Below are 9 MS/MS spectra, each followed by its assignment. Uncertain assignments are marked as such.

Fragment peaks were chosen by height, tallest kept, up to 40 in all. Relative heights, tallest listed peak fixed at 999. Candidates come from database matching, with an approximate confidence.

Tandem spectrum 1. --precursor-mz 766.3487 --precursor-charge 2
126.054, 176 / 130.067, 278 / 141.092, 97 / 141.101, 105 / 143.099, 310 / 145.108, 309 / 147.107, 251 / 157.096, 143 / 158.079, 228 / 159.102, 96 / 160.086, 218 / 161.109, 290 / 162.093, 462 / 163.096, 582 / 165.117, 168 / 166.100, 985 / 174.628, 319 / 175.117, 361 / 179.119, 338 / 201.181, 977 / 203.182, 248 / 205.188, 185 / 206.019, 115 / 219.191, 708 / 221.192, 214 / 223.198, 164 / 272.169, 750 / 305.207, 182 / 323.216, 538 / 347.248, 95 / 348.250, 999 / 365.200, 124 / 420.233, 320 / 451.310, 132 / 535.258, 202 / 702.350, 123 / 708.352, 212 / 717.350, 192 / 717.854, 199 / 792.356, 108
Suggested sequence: (+304.21)-DDSSTPVSS(+79.97)PR
Estimated confidence: 30%
Other contenders: (+304.21)-DDS(+79.97)STPVSSPR (20%); (+304.21)-DDSST(+79.97)PVSSPR (20%); (+304.21)-DDSS(+79.97)TPVSSPR (15%)
Positional isomers that this scan does not fully resolve.
Ions assigned (first sequence):
| m/z | ion |
|---|---|
| 272.169 | y2 |
| 175.117 | y1 |
| 420.233 | b1 |
| 535.258 | b2 |
| 717.854 | precursor-98^2 M+1 |
| 717.350 | precursor-98^2 |
| 792.356 | b5-18 |

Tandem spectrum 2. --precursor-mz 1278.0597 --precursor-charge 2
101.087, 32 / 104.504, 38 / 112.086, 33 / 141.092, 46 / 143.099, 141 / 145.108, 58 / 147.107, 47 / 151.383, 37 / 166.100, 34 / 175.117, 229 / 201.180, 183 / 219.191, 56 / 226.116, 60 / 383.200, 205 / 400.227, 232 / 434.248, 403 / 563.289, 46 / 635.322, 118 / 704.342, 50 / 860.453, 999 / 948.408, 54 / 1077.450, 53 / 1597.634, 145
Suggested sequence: (+304.21)-ESNS(+79.97)EDELEYDPSLYPQR
Estimated confidence: 98%
Ions assigned:
| m/z | ion |
|---|---|
| 860.453 | y7 |
| 434.248 | b1 |
| 400.227 | y3 |
| 175.117 | y1 |
| 383.200 | y3-17 |
| 635.322 | b3 |
| 226.116 | internal PQ |
| 948.408 | b6-98 |
| 1077.450 | b7-98 |
| 704.342 | b4-98 |
| 563.289 | y4 |
| 112.086 | Imm-R-17 |

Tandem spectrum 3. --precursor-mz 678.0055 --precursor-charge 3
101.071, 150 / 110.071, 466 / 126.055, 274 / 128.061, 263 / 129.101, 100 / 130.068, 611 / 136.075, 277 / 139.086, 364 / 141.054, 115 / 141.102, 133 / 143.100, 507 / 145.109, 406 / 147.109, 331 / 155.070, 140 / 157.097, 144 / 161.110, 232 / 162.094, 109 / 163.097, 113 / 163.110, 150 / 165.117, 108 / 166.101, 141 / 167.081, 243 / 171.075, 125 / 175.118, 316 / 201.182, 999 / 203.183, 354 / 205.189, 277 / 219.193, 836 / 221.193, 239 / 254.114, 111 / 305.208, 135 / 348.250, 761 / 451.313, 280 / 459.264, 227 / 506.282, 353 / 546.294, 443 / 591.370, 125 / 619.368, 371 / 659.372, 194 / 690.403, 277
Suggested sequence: (+304.21)-GSGLATSSGS(+79.97)PSISGLNR
Estimated confidence: 25%
Other contenders: (+304.21)-GSGLAT(+79.97)SSGSPSISGLNR (20%); (+304.21)-GSGLATS(+79.97)SGSPSISGLNR (20%); (+304.21)-GSGLATSSGSPS(+79.97)ISGLNR (15%)
Positional isomers that this scan does not fully resolve.
Ions assigned (first sequence):
| m/z | ion |
|---|---|
| 546.294 | y5 |
| 619.368 | b4 |
| 506.282 | b3 |
| 175.118 | y1 |
| 690.403 | b5 |
| 459.264 | y4 |
| 659.372 | y6 |
| 305.208 | intact tag |
| 591.370 | a4 |

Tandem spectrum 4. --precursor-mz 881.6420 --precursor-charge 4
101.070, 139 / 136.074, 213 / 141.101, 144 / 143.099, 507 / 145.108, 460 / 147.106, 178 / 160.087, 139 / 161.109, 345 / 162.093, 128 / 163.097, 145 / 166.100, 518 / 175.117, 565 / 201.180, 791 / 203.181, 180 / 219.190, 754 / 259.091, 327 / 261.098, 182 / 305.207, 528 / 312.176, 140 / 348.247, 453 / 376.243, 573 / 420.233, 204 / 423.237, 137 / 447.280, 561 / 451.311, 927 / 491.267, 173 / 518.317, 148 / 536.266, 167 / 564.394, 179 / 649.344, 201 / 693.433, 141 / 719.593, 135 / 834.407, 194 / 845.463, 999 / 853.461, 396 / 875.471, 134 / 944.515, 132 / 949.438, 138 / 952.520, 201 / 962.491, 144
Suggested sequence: (+304.21)-AAAS(+79.97)GGDNTAENSSELDDNNDFVPVLSHHR
Estimated confidence: 45%
Other contenders: (+304.21)-AAASGGDNT(+79.97)AENSSELDDNNDFVPVLSHHR (15%); (+304.21)-AAASGGDNTAENSS(+79.97)ELDDNNDFVPVLSHHR (15%); (+304.21)-AAASGGDNTAENS(+79.97)SELDDNNDFVPVLSHHR (15%)
Positional isomers that this scan does not fully resolve.
Ions assigned (first sequence):
| m/z | ion |
|---|---|
| 845.463 | y7 |
| 376.243 | b1 |
| 175.117 | y1 |
| 447.280 | b2 |
| 305.207 | intact tag |
| 348.247 | a1 |
| 649.344 | y5 |
| 536.266 | y4 |
| 518.317 | b3 |
| 312.176 | y2 |
| 423.237 | y7^2 |
| 944.515 | y8 |

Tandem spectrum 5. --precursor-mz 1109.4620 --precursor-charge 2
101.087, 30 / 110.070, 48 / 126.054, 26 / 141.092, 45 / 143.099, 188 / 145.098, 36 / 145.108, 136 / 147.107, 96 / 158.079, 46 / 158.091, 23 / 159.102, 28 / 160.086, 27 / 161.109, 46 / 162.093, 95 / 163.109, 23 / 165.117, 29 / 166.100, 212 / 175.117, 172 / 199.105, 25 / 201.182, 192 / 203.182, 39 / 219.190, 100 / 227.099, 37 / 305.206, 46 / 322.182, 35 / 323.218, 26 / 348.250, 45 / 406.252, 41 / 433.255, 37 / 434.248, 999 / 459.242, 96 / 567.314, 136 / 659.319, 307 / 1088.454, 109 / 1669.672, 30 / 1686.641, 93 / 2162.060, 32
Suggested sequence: (+304.21)-EPES(+79.97)STDNEADAEHFR
Estimated confidence: 40%
Other contenders: (+304.21)-EPESS(+79.97)TDNEADAEHFR (30%); (+304.21)-EPESST(+79.97)DNEADAEHFR (20%)
Positional isomers that this scan does not fully resolve.
Ions assigned (first sequence):
| m/z | ion |
|---|---|
| 434.248 | b1 |
| 659.319 | y5 |
| 175.117 | y1 |
| 1088.454 | y9 |
| 459.242 | y3 |
| 110.070 | Imm-H |
| 406.252 | a1 |
| 227.099 | internal PE |
| 322.182 | y2 |
| 199.105 | internal PE-28 |
| 158.091 | y1-17 |

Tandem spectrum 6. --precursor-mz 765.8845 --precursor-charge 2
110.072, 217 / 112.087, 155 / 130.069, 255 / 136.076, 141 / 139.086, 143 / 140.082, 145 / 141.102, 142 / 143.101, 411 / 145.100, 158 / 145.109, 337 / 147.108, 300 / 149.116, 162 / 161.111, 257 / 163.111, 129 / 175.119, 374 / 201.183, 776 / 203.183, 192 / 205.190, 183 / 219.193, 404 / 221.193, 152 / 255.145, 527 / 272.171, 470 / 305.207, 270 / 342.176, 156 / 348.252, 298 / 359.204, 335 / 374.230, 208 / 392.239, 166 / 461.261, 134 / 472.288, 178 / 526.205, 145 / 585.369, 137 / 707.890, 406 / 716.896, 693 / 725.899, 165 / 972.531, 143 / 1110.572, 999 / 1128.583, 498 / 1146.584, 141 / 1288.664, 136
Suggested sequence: (+304.21)-SS(+79.97)C(+57.02)NLLLSPR
Estimated confidence: 75%
Other contenders: (+304.21)-S(+79.97)SC(+57.02)NLLLSPR (25%)
Positional isomers that this scan does not fully resolve.
Ions assigned (first sequence):
| m/z | ion |
|---|---|
| 716.896 | precursor-98^2 |
| 255.145 | y2-17 |
| 272.171 | y2 |
| 175.119 | y1 |
| 359.204 | y3 |
| 472.288 | y4 |
| 392.239 | b1 |
| 342.176 | y3-17 |
| 112.087 | Imm-R-17 |
| 972.531 | y8 |
| 585.369 | y5 |
| 461.261 | b2-98 |

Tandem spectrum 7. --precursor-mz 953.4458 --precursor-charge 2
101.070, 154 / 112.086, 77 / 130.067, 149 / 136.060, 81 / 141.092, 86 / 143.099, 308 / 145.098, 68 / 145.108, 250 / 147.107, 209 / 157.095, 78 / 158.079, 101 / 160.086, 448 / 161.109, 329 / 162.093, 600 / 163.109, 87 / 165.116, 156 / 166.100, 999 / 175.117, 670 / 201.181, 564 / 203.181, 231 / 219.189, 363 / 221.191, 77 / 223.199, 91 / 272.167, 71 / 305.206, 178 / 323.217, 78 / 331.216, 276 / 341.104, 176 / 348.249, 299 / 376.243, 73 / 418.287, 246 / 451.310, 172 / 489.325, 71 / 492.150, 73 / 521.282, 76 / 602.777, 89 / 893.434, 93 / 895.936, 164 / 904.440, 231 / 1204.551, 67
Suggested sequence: (+304.21)-SEASVDS(+79.97)ITEGDRR
Estimated confidence: 30%
Other contenders: (+304.21)-SEAS(+79.97)VDSITEGDRR (25%); (+304.21)-SEASVDSIT(+79.97)EGDRR (25%); (+304.21)-S(+79.97)EASVDSITEGDRR (10%)
Positional isomers that this scan does not fully resolve.
Ions assigned (first sequence):
| m/z | ion |
|---|---|
| 175.117 | y1 |
| 331.216 | y2 |
| 893.434 | b6 |
| 112.086 | Imm-R-17 |
| 521.282 | b2 |

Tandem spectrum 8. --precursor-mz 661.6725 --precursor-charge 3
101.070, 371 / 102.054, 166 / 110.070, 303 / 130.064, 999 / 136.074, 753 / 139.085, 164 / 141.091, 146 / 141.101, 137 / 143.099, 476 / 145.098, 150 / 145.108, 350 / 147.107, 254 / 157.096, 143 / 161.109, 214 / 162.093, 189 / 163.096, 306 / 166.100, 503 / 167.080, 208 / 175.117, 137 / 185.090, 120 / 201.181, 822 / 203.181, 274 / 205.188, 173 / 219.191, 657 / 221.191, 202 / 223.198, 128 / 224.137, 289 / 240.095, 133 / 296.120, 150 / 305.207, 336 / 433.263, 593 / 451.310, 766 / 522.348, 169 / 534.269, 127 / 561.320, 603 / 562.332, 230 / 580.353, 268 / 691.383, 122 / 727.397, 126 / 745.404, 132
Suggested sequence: (+304.21)-QQPSYS(+79.97)SLQEK(+304.21)
Estimated confidence: 45%
Other contenders: (+304.21)-QQPSY(+79.97)SSLQEK(+304.21) (30%); (+304.21)-QQPSYSS(+79.97)LQEK(+304.21) (25%)
Positional isomers that this scan does not fully resolve.
Ions assigned (first sequence):
| m/z | ion |
|---|---|
| 451.310 | y1 |
| 136.074 | Imm-Y |
| 561.320 | b2 |
| 433.263 | b1 |
| 101.070 | Imm-Q |
| 305.207 | intact tag |
| 580.353 | y2 |
| 102.054 | Imm-E |
| 745.404 | b4 |
| 727.397 | b4-18 |
| 691.383 | y3-17 |

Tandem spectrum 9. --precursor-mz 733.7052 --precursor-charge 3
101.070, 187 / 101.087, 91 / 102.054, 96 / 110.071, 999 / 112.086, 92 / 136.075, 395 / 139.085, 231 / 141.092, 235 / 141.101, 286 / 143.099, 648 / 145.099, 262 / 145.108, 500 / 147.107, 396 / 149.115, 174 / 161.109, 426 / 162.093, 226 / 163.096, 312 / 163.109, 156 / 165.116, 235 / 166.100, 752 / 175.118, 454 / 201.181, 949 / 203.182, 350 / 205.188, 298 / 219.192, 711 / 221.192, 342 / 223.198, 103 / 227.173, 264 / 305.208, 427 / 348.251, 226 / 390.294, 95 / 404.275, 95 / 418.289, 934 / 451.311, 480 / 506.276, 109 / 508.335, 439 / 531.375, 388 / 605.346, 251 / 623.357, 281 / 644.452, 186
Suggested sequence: (+304.21)-IIIAS(+79.97)PSDEEHDGK(+304.21)
Estimated confidence: 85%
Ions assigned:
| m/z | ion |
|---|---|
| 110.071 | Imm-H |
| 418.289 | b1 |
| 451.311 | y1 |
| 508.335 | y2 |
| 305.208 | intact tag |
| 531.375 | b2 |
| 623.357 | y3 |
| 605.346 | y3-18 |
| 644.452 | b3 |
| 102.054 | Imm-E |
| 390.294 | a1 |

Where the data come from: Origin (species): Drosophila melanogaster. The study asks how Wolbachia (wMel) infection changes the phosphoproteome of the male reproductive system of Drosophila melanogaster, in relation to spermatogenesis. Male reproductive systems from Wolbachia-infected flies and uninfected (Wolbachia-free) flies were compared in three biological replicates each using iTRAQ labelling and phosphopeptide enrichment. Conditions of this sample: material: male reproductive system (testis, accessory gland, ejaculatory duct, ejaculatory bulb); extract: TiO2 phosphopeptide enrichment; mixed conditions: Wolbachia wMel-infected and uninfected males, 3 replicates each. The digesting enzyme was trypsin. Instrument = Q Exactive HF; fragmentation = HCD.